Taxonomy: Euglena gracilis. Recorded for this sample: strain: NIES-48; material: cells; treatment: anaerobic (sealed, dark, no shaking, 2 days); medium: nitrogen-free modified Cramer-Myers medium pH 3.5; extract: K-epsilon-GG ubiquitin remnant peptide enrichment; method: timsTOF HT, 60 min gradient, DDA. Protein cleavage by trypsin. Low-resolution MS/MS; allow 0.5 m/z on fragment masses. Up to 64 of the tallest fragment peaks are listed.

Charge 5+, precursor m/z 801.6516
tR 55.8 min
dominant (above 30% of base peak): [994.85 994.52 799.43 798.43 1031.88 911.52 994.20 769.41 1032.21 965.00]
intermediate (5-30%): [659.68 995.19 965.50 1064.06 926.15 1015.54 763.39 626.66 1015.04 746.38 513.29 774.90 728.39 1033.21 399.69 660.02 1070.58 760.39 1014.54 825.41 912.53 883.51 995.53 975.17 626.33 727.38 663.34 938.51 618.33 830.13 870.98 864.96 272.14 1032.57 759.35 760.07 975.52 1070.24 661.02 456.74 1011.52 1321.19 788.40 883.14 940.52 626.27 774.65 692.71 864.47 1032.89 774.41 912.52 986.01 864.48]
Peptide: N(deam)GRLALTALLGFEVQRHVVGGSPLANLAEHLQQPLQR
How sure: probable
Mods: deamidation on N1 | Matched intensity: 38% | Cleavages seen: 12 of 36 | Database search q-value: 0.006 | Stretches of unproven order: N1-L6, F12-R16, G20-L24, A25-L31, Q32-R37
Peak labels:
y_6	769.41
y_13²⁺	759.35
y_18²⁺	965.00
y_19²⁺ +V	1015.04
y_20²⁺ +V	1064.06
y_26³⁺	975.52
y_27³⁺ +G	994.52
y_28³⁺ +L	1031.88
b_6	626.33
b_7 +T	727.38
b_8 +A	798.43
b_8²⁺	399.69
b_9 +L	911.52
b_16²⁺	870.98
b_18³⁺ +HV	660.02
b_24³⁺	830.13
y_4 or b_5	513.29
y_7-H2O or y_15²⁺	864.47
a_9 or y_24³⁺	883.51
b_9+i	912.52